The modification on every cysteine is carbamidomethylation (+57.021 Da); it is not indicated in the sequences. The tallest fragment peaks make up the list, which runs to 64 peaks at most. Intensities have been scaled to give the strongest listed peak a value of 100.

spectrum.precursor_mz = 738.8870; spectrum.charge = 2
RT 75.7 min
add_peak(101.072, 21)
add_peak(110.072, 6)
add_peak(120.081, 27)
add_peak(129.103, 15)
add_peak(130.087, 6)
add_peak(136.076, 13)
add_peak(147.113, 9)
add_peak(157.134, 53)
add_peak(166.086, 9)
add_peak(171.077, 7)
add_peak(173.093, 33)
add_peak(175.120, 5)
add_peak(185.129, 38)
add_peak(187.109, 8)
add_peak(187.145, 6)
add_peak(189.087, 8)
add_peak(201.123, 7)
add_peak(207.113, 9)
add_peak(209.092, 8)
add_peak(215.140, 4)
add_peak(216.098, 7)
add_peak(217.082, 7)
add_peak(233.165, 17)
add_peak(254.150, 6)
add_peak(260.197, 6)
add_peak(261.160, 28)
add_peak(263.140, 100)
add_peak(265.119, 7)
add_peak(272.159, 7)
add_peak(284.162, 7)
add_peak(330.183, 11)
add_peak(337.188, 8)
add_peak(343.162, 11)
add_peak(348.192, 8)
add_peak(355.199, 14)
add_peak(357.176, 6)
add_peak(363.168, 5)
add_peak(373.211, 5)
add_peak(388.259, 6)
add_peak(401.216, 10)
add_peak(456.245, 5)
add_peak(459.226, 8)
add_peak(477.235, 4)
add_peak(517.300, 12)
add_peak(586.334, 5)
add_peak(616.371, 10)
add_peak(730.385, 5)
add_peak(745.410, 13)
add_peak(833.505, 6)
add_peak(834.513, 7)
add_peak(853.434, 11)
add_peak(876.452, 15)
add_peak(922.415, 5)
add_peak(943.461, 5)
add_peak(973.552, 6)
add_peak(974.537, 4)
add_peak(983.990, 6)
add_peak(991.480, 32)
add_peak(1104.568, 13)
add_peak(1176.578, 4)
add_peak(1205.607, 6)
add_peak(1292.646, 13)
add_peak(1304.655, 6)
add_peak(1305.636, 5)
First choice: ALSTLDMEVEQIK
Posterior probability: 99%
Modified residues: none | Molecular formula: C63H109N15O23S | Error: +3.6 ppm | Backbone bonds with an ion: 11 of 12 | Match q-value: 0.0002 | Protein's organism: Marchantia polymorpha | Residues whose order the peaks leave open: A1-L2
Annotation: imm Q at 101.072; y1-H2O at 129.103; y1-NH3 at 130.087; y1 at 147.113; a2 at 157.134; b2 at 185.129; b3-H2O at 254.150; y2 at 260.197; b3 at 272.159; b4-H2O at 355.199; internal-VEQ at 357.176; b4 at 373.211; y3 at 388.259; y4 at 517.300; y5 at 616.371; y6 at 745.410; y7 at 876.452; y8 at 991.480; y9 at 1104.568; y10 at 1205.607; y11 at 1292.646

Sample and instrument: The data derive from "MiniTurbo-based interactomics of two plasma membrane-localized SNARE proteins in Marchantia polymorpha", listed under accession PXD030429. Sample origin: Marchantia polymorpha. Digestion was done with trypsin. Instrument: Q Exactive; fragmentation: HCD.